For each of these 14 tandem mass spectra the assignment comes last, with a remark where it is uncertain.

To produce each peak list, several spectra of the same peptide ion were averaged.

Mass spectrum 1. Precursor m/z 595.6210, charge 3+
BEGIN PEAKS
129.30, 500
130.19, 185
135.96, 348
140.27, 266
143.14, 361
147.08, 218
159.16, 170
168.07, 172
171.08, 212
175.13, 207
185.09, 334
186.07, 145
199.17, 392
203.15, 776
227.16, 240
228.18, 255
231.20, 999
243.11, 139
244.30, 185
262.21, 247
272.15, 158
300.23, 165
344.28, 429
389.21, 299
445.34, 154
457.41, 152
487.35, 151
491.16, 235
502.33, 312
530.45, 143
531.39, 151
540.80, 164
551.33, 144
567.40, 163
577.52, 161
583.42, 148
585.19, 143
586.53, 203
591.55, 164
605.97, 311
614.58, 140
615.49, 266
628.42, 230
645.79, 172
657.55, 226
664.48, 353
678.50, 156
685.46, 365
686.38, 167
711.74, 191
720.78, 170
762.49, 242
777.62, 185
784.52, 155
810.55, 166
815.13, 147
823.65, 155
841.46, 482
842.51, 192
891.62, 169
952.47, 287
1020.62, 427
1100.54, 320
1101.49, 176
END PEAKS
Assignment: TELLVQMQ(deam)GVGHNDDK (confidence 75%) or TELLVQ(deam)MQGVGHNDDK (confidence 25%)
Too few site-determining ions to place the modification firmly.
Peak annotations for the first candidate: 147.08 y1, 203.15 a2, 231.20 b2, 262.21 y2, 344.28 b3, 457.41 b4, 491.16 y4, 615.49 y11++, 628.42 y5, 685.46 y6, 686.38 y6 M+1, 762.49 b14++, 784.52 y7, 841.46 y8, 952.47 y9-H2O, 1100.54 b10

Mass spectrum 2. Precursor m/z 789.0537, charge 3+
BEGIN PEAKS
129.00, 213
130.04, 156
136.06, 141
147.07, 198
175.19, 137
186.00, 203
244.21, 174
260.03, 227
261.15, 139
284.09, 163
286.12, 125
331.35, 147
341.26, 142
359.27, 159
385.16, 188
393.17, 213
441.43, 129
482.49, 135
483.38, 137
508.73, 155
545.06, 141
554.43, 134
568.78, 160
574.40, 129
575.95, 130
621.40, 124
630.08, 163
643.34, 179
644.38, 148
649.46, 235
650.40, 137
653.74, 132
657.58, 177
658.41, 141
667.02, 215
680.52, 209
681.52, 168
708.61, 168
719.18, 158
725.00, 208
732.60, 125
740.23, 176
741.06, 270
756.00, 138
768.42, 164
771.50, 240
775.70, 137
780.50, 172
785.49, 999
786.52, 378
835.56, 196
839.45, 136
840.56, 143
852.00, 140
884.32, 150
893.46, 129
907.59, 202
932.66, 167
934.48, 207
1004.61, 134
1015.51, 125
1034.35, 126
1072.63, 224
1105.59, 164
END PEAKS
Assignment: RFAQQSTGSAASTGMVPWQAQR (confidence 99%)
Modified residues: none
Peak annotations: 175.19 y1, 286.12 b2-H2O or y2-NH3, 482.49 b9++, 768.42 y6-NH3, 785.49 y6, 786.52 y6 M+1, 839.45 b17++, 884.32 y7, 932.66 b18++, 1015.51 y8, 1034.35 b10, 1072.63 y9, 1105.59 b11

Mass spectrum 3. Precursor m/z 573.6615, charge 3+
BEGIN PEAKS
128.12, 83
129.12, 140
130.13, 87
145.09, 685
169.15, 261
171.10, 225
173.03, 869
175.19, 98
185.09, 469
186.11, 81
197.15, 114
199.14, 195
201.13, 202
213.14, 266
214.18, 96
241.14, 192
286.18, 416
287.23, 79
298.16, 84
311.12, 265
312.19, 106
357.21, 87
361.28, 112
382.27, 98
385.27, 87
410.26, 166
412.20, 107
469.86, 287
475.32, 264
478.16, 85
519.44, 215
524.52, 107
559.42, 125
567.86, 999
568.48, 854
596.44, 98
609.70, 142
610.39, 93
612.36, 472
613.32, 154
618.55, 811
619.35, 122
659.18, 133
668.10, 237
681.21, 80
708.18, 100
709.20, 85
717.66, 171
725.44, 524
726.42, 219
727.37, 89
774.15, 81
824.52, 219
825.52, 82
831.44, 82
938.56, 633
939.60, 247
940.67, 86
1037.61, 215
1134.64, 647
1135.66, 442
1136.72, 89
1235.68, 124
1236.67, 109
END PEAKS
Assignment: TALVVTPVNVLHNWR (confidence 99%)
Modified residues: none
Peak annotations: 145.09 a2, 173.03 b2, 175.19 y1, 286.18 b3, 361.28 y2, 382.27 b8-H2O++, 385.27 b4, 469.86 y7++, 475.32 y3, 519.44 y8++, 612.36 y4, 613.32 y4 M+1, 618.55 y10++, 668.10 y11++, 717.66 y12++, 725.44 y5, 726.42 y5 M+1, 774.15 y13++, 824.52 y6, 825.52 y6 M+1, 938.56 y7, 939.60 y7 M+1, 1037.61 y8, 1134.64 y9, 1135.66 y9 M+1, 1235.68 y10, 1236.67 y10 M+1

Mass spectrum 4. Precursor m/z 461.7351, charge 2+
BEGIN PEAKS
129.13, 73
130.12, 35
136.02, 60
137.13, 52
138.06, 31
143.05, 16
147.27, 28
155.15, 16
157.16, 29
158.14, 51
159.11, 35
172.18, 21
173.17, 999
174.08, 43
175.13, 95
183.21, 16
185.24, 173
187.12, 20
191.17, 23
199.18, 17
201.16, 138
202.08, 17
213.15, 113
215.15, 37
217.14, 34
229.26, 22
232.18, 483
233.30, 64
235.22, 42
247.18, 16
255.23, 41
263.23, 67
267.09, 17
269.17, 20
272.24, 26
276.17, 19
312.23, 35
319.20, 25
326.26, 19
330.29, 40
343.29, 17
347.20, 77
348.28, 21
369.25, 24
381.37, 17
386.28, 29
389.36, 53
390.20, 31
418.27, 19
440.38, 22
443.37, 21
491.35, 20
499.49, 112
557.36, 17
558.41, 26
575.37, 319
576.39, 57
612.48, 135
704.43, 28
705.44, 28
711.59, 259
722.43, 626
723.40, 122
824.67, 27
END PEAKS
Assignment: SLFDLDGR (confidence 99%)
Modified residues: none
Peak annotations: 157.16 y1-H2O, 158.14 y1-NH3, 173.17 a2, 175.13 y1, 201.16 b2, 215.15 y2-NH3, 232.18 y2, 347.20 y3, 575.37 y5, 704.43 y6-H2O, 722.43 y6, 723.40 y6 M+1

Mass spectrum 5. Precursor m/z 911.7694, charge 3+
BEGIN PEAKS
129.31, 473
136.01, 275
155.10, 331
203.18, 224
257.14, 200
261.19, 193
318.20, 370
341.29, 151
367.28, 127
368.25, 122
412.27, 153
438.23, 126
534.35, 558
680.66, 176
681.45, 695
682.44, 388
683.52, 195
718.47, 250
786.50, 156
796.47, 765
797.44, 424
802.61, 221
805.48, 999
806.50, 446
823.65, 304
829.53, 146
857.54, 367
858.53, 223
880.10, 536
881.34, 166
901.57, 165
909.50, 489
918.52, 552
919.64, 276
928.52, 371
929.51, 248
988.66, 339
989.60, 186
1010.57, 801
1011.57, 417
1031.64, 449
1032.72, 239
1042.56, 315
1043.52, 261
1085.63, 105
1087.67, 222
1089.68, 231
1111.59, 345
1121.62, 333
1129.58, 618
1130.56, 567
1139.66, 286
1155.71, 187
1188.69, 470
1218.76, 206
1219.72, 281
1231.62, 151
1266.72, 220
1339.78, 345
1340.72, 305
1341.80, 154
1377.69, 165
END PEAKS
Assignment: VMDQVHFANSPLQQQTIDFSEGNK (confidence 99%)
Modified residues: none
Peak annotations: 203.18 a2, 261.19 y2, 318.20 y3 or a3, 341.29 y6++, 534.35 y5, 681.45 y6, 682.44 y6 M+1, 796.47 y7, 797.44 y7 M+1, 857.54 b7, 858.53 b7 M+1, 909.50 y8, 928.52 b8, 929.51 b8 M+1, 1010.57 y9, 1011.57 y9 M+1, 1042.56 b9, 1043.52 b9 M+1, 1111.59 b10-H2O, 1121.62 y10-NH3 or y20-H2O++, 1129.58 b10, 1266.72 y11, 1339.78 b12, 1340.72 b12 M+1, 1377.69 y12-NH3

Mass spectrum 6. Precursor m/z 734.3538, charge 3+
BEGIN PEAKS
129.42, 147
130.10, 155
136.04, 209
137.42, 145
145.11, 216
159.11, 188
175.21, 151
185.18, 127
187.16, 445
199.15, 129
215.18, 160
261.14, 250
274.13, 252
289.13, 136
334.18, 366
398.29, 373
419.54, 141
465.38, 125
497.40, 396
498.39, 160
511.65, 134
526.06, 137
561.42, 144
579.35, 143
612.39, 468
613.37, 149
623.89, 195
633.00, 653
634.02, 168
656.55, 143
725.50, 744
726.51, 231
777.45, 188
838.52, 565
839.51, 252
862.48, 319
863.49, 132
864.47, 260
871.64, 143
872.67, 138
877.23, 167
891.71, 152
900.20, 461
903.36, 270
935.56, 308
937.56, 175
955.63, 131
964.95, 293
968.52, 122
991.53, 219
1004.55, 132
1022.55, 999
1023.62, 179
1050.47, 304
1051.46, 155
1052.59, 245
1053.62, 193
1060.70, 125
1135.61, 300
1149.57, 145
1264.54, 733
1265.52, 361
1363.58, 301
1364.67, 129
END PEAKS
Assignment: SGEEGGDRDFVDVLLDVHNK (confidence 99%)
Modified residues: none
Peak annotations: 130.10 y1-NH3, 145.11 b2, 261.14 y2, 274.13 b3, 398.29 y3, 497.40 y4, 498.39 y4 M+1, 526.06 b10++, 612.39 y5, 613.37 y5 M+1, 623.89 b12-H2O++, 633.00 b12++, 725.50 y6, 726.51 y6 M+1, 838.52 y7, 839.51 y7 M+1, 862.48 y15-H2O++, 871.64 y15++, 900.20 y16++, 903.36 b9, 937.56 y8, 955.63 y17-H2O++, 964.95 y17++, 1050.47 b10, 1051.46 b10 M+1, 1052.59 y9, 1053.62 y9 M+1, 1149.57 b11, 1264.54 b12, 1265.52 b12 M+1, 1363.58 b13, 1364.67 b13 M+1

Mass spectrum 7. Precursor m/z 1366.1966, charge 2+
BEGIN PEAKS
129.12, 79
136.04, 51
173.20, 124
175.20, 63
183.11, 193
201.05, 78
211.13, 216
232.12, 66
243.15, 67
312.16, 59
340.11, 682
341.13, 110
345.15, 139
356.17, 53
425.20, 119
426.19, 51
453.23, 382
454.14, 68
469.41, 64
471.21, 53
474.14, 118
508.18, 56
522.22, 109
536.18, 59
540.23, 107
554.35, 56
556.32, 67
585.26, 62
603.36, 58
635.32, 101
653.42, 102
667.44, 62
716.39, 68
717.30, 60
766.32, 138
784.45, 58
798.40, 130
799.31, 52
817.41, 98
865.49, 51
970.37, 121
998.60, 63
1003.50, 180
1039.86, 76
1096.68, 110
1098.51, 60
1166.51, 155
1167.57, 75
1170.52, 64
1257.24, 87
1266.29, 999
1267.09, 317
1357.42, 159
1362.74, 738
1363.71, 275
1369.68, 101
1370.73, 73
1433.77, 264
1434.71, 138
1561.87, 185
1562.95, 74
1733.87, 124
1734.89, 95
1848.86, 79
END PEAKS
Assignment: TVPLEIMVDGDKAPVYGETLEELGR (confidence 99%)
Modified residues: none
Peak annotations: 136.04 Y immonium, 173.20 a2, 175.20 y1, 183.11 b2-H2O, 201.05 b2, 232.12 y2, 345.15 y3, 474.14 y4, 522.22 b5-H2O, 540.23 b5, 585.26 y5-H2O, 603.36 y5, 635.32 b6-H2O, 653.42 b6, 716.39 y6, 766.32 b7-H2O, 784.45 b7, 817.41 y7, 865.49 b8-H2O, 998.60 b9, 1003.50 y9, 1039.86 y19++, 1096.68 y20++, 1166.51 y10, 1167.57 y10 M+1, 1170.52 b11, 1257.24 y23-H2O++, 1266.29 y23++, 1357.42 prec-H2O++, 1362.74 y12, 1363.71 y12 M+1, 1369.68 b13, 1370.73 b13 M+1, 1433.77 y13, 1434.71 y13 M+1, 1561.87 y14, 1562.95 y14 M+1, 1733.87 y16, 1734.89 y16 M+1, 1848.86 y17

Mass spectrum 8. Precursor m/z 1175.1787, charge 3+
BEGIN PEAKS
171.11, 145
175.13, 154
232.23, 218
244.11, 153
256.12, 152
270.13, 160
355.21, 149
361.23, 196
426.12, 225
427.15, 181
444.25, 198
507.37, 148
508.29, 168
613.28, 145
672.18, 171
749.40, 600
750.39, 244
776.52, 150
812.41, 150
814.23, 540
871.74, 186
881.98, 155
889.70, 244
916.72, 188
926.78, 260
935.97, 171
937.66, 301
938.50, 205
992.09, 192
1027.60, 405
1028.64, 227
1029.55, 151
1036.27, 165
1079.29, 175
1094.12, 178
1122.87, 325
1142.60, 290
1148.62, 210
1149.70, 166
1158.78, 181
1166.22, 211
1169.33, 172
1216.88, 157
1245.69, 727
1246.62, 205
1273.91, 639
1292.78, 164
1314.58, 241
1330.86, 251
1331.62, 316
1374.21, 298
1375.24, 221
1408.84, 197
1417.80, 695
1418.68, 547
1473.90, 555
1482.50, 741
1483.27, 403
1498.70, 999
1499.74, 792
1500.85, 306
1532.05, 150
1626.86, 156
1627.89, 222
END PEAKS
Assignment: STEGSVESSNGGTSSSSIQDKPSGDDYDFLQEGR (confidence 99%)
Modified residues: none
Peak annotations: 171.11 b2-H2O, 175.13 y1, 232.23 y2, 361.23 y3, 444.25 b5-H2O, 749.40 y6, 750.39 y6 M+1, 814.23 y14++, 916.72 y26+++, 992.09 y17++, 1027.60 y8, 1028.64 y8 M+1, 1079.29 y19++, 1122.87 y20++, 1142.60 y9, 1166.22 y21++, 1169.33 prec-H2O+++, 1216.88 y22++, 1273.91 y24++, 1314.58 y11, 1330.86 y25++ or b27++, 1374.21 y26++, 1408.84 y27-H2O++, 1417.80 y27++, 1482.50 y28++, 1498.70 y13, 1499.74 y13 M+1, 1532.05 y29++, 1626.86 y14

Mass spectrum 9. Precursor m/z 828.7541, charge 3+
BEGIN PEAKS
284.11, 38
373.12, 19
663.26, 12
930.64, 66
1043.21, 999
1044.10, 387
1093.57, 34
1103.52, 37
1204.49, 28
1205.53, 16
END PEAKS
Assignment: TGAAVPQEGALERPAWSGETTLSR (confidence 60%)
Peak annotations: 284.11 b4-NH3, 930.64 y17++, 1043.21 y19++, 1204.49 y11, 1205.53 y11 M+1

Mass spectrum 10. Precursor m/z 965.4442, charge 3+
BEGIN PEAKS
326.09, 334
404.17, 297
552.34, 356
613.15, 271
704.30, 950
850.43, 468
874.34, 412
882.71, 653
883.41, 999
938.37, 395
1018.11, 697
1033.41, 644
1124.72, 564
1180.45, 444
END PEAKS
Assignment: TAGGGQSSVN(deam)AAKPSQTGNM(ox)EEAAASAAASR (confidence 20%) or TAGGGQ(deam)SSVNAAKPSQTGNM(ox)EEAAASAAASR (confidence 15%) or TAGGGQSSVNAAKPSQTGN(deam)M(ox)EEAAASAAASR (confidence 10%) or TAGGGQSSVNAAKPSQ(deam)TGNM(ox)EEAAASAAASR (confidence 10%)
Too few site-determining ions to place the modification firmly.
Peak annotations for the first candidate: 326.09 b5-H2O, 404.17 y4, 704.30 y8, 882.71 y18++, 1018.11 y21++, 1033.41 y11, 1124.72 y23++, 1180.45 y12

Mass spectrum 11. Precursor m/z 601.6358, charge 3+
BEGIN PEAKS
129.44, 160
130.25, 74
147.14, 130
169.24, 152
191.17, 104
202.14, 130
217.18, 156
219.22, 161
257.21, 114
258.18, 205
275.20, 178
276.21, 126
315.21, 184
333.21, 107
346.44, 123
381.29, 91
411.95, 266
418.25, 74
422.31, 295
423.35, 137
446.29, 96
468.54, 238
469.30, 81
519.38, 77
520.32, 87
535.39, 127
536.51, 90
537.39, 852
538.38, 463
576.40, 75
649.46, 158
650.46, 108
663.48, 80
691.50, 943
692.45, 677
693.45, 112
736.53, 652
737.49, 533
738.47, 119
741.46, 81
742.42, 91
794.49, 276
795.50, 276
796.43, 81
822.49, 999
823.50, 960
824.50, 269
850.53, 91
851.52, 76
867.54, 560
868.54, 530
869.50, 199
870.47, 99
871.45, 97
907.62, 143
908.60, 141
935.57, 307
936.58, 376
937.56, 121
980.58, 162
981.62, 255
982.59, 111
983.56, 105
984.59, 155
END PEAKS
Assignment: RPPADPGMLMSN(deam)LFQK (confidence 80%) or RPPADPGMLMSNLFQ(deam)K (confidence 15%)
Too few site-determining ions to place the modification firmly.
Peak annotations for the first candidate: 147.14 y1, 257.21 y2-H2O, 275.20 y2, 346.44 b7++, 411.95 b8++, 422.31 y3 or b4, 468.54 b9++, 519.38 b5-H2O, 520.32 b5-NH3, 535.39 y4, 537.39 b5, 576.40 y10-H2O++, 650.46 y5, 663.48 a7, 737.49 y6, 738.47 y6 M+1, 822.49 b8, 850.53 y7-H2O, 868.54 y7, 869.50 y7 M+1, 935.57 b9, 981.62 y8, 982.59 y8 M+1

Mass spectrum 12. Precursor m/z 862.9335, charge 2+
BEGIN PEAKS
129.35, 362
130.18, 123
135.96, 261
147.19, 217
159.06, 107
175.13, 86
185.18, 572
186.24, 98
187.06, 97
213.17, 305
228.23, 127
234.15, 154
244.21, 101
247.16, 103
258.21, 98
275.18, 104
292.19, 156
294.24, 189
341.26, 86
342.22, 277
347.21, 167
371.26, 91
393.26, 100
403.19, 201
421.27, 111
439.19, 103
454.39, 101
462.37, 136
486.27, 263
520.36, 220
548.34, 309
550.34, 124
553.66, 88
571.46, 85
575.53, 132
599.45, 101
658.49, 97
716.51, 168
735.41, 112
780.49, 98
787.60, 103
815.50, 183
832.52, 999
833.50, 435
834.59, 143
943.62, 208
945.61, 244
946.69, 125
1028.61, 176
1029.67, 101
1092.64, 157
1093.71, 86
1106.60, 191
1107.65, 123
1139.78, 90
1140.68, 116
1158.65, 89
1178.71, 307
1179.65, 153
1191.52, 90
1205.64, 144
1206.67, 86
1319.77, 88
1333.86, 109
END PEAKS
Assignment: VIEYQM(ox)LPC(cam)LDLSK (confidence 99%)
Modified residues: oxidation on M6 and carbamidomethylation on C9
Peak annotations: 147.19 y1, 185.18 a2, 213.17 b2, 234.15 y2, 342.22 b3, 347.21 y3, 462.37 y4, 575.53 y5, 735.41 y6, 780.49 b6, 832.52 y7, 833.50 y7 M+1, 945.61 y8, 946.69 y8 M+1, 1092.64 y9, 1093.71 y9 M+1

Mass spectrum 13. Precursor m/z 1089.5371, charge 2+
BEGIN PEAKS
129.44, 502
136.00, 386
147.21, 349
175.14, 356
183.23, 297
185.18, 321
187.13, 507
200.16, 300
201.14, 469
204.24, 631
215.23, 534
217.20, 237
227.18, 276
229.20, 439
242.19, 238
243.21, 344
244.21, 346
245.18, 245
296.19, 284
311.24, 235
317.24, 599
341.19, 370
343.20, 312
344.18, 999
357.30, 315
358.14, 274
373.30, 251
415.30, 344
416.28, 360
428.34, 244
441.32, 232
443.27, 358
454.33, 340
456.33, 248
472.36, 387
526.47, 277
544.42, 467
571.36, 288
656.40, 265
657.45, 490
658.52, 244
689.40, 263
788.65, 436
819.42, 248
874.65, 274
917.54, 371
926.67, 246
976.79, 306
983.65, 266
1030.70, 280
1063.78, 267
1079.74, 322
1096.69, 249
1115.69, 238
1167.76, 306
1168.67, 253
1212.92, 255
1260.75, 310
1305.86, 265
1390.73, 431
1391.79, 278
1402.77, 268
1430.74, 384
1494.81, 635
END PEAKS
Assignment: VEDVQLSM(ox)DDLEMIQVIGK (confidence 99%)
Modified residues: oxidation on M8
Peak annotations: 147.21 y1, 201.14 a2, 204.24 y2, 229.20 b2, 317.24 y3, 344.18 b3, 415.30 a4, 416.28 y4, 443.27 b4, 526.47 y5-H2O, 544.42 y5, 571.36 b5, 656.40 a6, 657.45 y6, 658.52 y6 M+1, 788.65 y7, 917.54 y8, 1030.70 y9, 1260.75 y11, 1390.73 b12, 1391.79 b12 M+1, 1494.81 y13

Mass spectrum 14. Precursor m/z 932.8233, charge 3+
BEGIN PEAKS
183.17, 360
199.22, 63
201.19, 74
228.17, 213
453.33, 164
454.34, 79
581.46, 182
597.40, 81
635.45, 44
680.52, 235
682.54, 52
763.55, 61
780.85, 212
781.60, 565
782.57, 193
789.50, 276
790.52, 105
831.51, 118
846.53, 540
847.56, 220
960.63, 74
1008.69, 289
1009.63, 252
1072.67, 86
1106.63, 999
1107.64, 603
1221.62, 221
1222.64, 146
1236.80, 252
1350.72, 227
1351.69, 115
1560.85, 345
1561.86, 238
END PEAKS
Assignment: SIKPELIVQVEPIEDPYGPSITDEK (confidence 90%)
Modified residues: none
Peak annotations: 183.17 b2-H2O, 201.19 b2, 763.55 b7-H2O, 780.85 y14++, 781.60 b7, 782.57 b7 M+1, 789.50 y7, 790.52 y7 M+1, 846.53 y8, 847.56 y8 M+1, 1008.69 b9 or y18++, 1106.63 y10, 1107.64 y10 M+1, 1221.62 y11, 1222.64 y11 M+1, 1236.80 b11, 1350.72 y12, 1351.69 y12 M+1, 1560.85 y14, 1561.86 y14 M+1

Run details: Material from Zea mays was analysed. These are HCD spectra. Fragment m/z values are accurate only to about 0.5.